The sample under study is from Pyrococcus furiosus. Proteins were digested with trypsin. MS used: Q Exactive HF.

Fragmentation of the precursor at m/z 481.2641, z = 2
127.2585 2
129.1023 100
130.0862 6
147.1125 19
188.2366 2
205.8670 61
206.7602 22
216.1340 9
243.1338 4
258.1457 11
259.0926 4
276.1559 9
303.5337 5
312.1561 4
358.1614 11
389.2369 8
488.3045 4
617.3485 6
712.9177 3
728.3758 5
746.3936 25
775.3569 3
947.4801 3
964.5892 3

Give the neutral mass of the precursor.
960.514 Da, found by subtracting 1.00728 from the m/z and multiplying the difference by 2.

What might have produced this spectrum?
SKEEVLEK (confidence 99%)

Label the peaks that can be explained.
129.1023  y1-18
746.3936  y6
147.1125  y1
258.1457  y2-18
358.1614  EEV internal
276.1559  y2
216.1340  b2
389.2369  y3
130.0862  y1-17
617.3485  y5
728.3758  y6-18
488.3045  y4

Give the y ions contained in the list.
y1, y2, y3, y4, y5 and y6.